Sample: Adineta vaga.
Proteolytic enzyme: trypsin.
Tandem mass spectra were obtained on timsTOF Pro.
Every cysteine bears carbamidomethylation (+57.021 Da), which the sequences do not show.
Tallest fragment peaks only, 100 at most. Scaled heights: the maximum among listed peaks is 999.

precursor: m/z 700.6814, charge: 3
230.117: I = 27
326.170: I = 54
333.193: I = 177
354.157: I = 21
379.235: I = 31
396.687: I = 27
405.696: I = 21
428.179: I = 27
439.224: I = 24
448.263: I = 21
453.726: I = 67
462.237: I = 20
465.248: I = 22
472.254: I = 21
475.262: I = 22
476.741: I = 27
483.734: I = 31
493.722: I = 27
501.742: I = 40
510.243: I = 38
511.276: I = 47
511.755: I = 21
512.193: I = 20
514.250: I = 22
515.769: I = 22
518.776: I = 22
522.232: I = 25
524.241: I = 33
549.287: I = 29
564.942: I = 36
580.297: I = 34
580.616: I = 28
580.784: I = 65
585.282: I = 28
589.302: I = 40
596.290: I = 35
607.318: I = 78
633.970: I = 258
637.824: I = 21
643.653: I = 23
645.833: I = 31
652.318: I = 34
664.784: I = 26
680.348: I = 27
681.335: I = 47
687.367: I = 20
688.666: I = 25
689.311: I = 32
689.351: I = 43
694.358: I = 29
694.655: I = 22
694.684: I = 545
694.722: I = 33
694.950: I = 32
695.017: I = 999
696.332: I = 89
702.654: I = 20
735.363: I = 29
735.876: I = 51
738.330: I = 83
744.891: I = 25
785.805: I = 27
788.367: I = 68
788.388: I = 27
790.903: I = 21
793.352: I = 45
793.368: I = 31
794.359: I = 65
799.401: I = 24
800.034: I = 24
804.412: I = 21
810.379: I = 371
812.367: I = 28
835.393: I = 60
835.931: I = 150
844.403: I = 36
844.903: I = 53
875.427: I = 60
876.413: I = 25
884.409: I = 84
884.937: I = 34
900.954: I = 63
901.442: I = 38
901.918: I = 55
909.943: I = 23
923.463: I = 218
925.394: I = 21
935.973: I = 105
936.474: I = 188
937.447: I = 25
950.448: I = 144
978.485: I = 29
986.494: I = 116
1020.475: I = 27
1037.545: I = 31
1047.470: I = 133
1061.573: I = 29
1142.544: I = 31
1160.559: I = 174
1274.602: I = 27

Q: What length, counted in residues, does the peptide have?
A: 17 amino acid residues.

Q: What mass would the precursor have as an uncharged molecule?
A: Subtract 1.00728 from the m/z and multiply the result by 3: 2099.022 Da.

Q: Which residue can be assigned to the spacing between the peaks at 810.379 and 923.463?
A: It works out to 113.084, which fits leucine or isoleucine (L/I) (residue mass 113.084).

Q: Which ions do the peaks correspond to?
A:
  333.19 y2
  696.33 y5
  810.38 y6
  405.70 y6++
  923.46 y7
  462.24 y7++
  518.78 y8++
  835.93 y13++
  935.97 y15++
  986.49 y16++
  230.12 b2
  901.44 b8
  589.30 b10++
  645.83 b11++
  793.35 y6-NH3
  396.69 y6-H2O++
  453.73 y7-NH3++
  884.41 b8-NH3
  1047.47 b9-NH3
  524.24 b9-NH3++
  1160.56 b10-NH3
  580.30 b10-H2O++
  580.78 b10-NH3++
  694.36 b12-NH3++
  875.43 b15-H2O++
  694.68 precursor-H2O+++
  695.02 precursor-NH3+++
  472.25 internal-ESVR
  936.47 y15++ M+1

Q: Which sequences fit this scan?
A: {"QTAESVREYLINTFDWK": "99%"}